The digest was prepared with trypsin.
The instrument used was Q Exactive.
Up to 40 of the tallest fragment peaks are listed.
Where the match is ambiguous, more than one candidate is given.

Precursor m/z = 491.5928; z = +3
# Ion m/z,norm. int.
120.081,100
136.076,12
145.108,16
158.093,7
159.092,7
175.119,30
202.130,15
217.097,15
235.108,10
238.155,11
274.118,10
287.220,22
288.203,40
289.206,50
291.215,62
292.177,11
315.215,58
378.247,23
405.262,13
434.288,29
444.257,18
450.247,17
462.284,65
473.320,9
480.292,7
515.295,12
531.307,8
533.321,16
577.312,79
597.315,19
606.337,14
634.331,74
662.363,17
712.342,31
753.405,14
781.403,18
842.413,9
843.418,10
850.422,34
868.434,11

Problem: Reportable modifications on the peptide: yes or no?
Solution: Yes, this peptide carries an iTRAQ 4-plex tag on the N-terminus.

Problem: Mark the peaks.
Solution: 175.119 [y1 +R], 450.247 [y3 +FQ], 597.315 [y4 +F], 712.342 [y5 +D], 292.177 [b1 +[iTRAQ4plex]-F], 405.262 [b2 +L], 533.321 [b3 +Q], 662.363 [b4 +E], 158.093 [y1-17], 120.081 [imm F], 145.108 [tag ion]

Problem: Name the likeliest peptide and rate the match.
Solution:
  [iTRAQ4plex]-FLQEVDFFQR [99%]

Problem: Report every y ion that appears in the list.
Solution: y1, y3, y4 and y5.

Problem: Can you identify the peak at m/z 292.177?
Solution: The identity of the m/z 292.177 peak is b1: the first residue (F), charge 1+.

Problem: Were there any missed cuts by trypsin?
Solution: There are none.